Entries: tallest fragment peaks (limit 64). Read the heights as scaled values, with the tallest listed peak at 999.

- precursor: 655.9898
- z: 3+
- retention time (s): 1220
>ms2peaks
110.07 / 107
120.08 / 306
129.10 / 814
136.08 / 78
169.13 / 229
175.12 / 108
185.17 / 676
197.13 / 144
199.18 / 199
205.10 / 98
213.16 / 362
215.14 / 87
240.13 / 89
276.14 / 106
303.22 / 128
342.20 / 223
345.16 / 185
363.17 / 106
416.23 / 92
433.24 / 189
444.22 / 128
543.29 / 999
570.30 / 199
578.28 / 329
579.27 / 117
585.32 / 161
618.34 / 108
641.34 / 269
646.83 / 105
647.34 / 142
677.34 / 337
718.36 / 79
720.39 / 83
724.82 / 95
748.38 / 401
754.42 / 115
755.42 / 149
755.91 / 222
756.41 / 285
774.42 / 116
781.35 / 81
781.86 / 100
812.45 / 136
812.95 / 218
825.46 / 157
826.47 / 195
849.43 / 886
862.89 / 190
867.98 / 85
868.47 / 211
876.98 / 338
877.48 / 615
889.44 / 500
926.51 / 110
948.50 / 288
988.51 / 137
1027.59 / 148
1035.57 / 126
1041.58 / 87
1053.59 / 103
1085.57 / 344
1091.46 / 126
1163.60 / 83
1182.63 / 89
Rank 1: IKYLDELDEEDNADKR - fairly confident, 90%
Modifications: none; Formula: C83H132N22O33; Calculated mass: 1964.9327 Da; Precursor error: +7.5 ppm; Backbone bonds with an ion: 6 of 15; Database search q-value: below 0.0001; Organism: Acididesulfobacillus acetoxydans; Neutral mass: 1964.948 Da
Labelled peaks:
* 862.89 = y14²⁺
* 585.32 = y5-H2O
* 303.22 = y2
* 1091.46 = y9
* 175.12 = y1
* 781.86 = y13²⁺ 13C
* 724.82 = y12²⁺
* 781.35 = y13²⁺
* 136.08 = imm Y
Looks chimeric with: FGGTVTAVSMGGAR/2 at m/z 655.83, with b2 205.10, b4 363.17, y6 578.28, y7 677.34, y8 748.38, y9 849.43, y10 948.50, y13 1163.60

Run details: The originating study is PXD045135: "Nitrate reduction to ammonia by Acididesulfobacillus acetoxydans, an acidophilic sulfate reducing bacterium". The biological source of the sample is Acididesulfobacillus acetoxydans. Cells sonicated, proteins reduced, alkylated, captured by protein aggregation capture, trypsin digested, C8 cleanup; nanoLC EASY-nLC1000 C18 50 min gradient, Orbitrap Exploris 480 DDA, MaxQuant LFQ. Recorded for this sample: strain: DSM 29876; material: cells; medium: anoxic basal medium with glycerol and yeast extract; time: mid-exponential phase; treatment: nitrate as electron acceptor (20 mM nitrate). Digestion: trypsin. MS2 spectra: HCD, acquired on Orbitrap Exploris 480.